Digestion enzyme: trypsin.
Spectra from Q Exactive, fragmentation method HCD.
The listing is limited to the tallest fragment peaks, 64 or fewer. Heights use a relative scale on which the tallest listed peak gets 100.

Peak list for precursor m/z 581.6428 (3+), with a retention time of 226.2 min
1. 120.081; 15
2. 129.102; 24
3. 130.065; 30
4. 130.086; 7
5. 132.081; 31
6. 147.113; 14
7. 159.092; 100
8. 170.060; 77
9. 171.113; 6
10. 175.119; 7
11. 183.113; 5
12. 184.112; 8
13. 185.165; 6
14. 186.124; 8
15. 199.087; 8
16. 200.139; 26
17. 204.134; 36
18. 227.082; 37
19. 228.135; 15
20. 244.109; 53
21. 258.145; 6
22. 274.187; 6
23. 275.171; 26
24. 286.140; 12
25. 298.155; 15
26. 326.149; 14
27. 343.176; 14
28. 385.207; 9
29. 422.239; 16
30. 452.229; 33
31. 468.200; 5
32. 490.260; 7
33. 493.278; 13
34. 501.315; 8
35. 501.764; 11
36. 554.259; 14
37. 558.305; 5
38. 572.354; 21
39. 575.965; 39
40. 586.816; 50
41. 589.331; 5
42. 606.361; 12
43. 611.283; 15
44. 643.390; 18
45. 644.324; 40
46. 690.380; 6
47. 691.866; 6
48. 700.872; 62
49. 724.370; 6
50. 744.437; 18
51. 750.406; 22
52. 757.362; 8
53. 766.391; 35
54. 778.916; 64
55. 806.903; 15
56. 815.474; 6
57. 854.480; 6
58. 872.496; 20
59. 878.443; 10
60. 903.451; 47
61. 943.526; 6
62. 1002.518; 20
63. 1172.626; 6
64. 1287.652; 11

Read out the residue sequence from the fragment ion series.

The precursor has m/z 581.6428 and charge 3+, which gives a neutral mass of 1741.907 Da.

The y-ion series, read from the C-terminus, with a start of 19.018 (water plus a proton):
y1 147.113: +128.095 = K
y2 204.134: +57.021 = G
y3 275.171: +71.037 = A
y4 422.239: +147.068 = F
y5 493.278: +71.039 = A
y6 606.361: +113.083 = L/I
y7 766.391: +160.030 = C(+57.02)
y8 903.451: +137.060 = H
y9 1002.518: +99.067 = V
y11 1172.626: +170.108 = a gap that fits A + V, or G + L/I (order open)
y12 1287.652: +115.026 = D
Final y -> MH+: 455.26 = an unread stretch

b ladder from the N-terminus, baseline proton = 1.007:
b2 244.109: +243.102 = a gap that fits D + Q, or E + N, or G + W (order open)
b3 343.176: +99.067 = V

The complement of y 1287.652 lies 113.09 from b 343.176: L/I

From these steps alone: [243.102]VLD[170.108]VHC(cam)LAFAGK. Each L may be isoleucine.

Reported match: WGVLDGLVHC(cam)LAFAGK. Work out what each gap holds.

The gap of 243.102 is WG, calculated 243.101.
The gap of 170.108 is GL, calculated 170.106.
Whole peptide: calculated 1741.897 Da, measured 1741.907.

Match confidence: 99%
Labelled peaks:
  120.081 imm(F)
  129.102 y1-H2O
  130.086 y1-NH3
  147.113 y1
  159.092 imm(W)
  171.113 internal GL
  186.124 y2-H2O
  204.134 y2
  244.109 b2
  258.145 y3-NH3
  275.171 y3
  286.140 internal LDG
  343.176 b3
  385.207 internal GVLD
  422.239 y4
  452.229 y8²⁺
  493.278 y5
  501.764 y9²⁺
  558.305 y10²⁺
  575.965 parent-NH3³⁺
  586.816 y11²⁺
  589.331 y6-NH3
  606.361 y6
  644.324 y12²⁺
  691.866 y13-H2O²⁺
  700.872 y13²⁺
  750.406 y14²⁺
  766.391 y7
  778.916 y15²⁺
  903.451 y8
  1002.518 y9
  1172.626 y11
  1287.652 y12
Another precursor seems to contribute: NLSAVLEAAGATAAQVVR (3+), giving y1 175.119, b2 228.135, y2 274.187, y4 501.315, y5 572.354, y6 643.390, y7 744.437, y8 815.474, y9 872.496, y10 943.526